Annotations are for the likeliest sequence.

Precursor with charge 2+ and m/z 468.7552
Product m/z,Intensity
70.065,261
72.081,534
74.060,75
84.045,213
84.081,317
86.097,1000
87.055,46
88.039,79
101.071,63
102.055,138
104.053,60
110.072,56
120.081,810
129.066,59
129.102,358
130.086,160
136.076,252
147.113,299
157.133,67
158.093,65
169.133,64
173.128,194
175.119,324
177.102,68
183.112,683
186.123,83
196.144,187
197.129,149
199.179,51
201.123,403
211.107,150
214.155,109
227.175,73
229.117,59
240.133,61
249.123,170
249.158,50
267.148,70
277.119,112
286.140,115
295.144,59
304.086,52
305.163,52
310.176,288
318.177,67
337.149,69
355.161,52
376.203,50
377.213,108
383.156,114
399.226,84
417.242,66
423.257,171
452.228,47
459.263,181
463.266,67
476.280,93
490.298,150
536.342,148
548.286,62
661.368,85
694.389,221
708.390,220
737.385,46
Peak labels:
* 147.113 = y1
* 310.176 = y2
* 423.257 = y3
* 536.342 = y4
* 708.390 = y6
* 229.117 = b2
* 286.140 = b3
* 129.102 = y1-H2O
* 130.086 = y1-NH3
* 211.107 = b2-H2O
* 383.156 = b4-H2O
* 102.055 = a1
* 201.123 = a2
* 72.081 = imm(V)
* 84.045 = imm(E-H2O)
* 84.081 = imm(K-NH3)
* 86.097 = imm(L/I)
* 88.039 = imm(D)
* 136.076 = imm(Y)
Proposed peptides:
#1 EVGDILYK [99%]
Mods: none | Monoisotopic mass: 935.4964 Da | Precursor error: -0.6 ppm | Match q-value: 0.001 | Observed mass: 935.496 Da

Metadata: Species: Maribacter sp. MAR_2009_72. Conditions of this sample: strain: MAR_2009_72 (DSM 29384); material: cells; medium: HaHa_100V with 0.3 g/L casamino acids; treatment: galactose; dose: 2 g/L; time: harvest at OD600 0.25. The protease here was trypsin. These are HCD spectra acquired on Q Exactive HF.